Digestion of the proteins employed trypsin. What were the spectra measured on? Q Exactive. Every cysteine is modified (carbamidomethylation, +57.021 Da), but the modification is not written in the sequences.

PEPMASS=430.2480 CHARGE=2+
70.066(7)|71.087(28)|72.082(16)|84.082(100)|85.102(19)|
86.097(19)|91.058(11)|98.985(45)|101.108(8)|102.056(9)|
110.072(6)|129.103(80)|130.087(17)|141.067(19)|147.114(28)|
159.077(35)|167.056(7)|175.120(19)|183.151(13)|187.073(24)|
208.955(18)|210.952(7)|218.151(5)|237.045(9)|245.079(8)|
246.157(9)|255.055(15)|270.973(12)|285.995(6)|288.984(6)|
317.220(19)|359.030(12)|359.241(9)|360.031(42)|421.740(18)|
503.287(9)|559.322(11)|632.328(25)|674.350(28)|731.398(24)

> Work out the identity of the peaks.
{"y1 +K": 147.114, "y3 +GL": 317.220, "y5 +AD": 503.287, "y6 +E": 632.328, "y7 +V": 731.398, "y1-18": 129.103, "y1-17": 130.087, "a1": 101.108, "parent-17^2": 421.740, "V immonium": 72.082, "K-17 immonium": 84.082, "L/I immonium": 86.097, "E immonium": 102.056}

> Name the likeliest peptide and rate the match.
KVEADGLK (prob. 0.99)

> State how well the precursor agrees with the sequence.
Error +0.4 ppm vs. calculated m/z 430.2478.

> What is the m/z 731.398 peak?
mz=731.398; ion=y7; description=the last 7 residues (VEADGLK), charge 1+

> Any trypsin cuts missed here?
Missed cleavage count: 1; located after K1.

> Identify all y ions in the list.
y1, y3, y5, y6 and y7.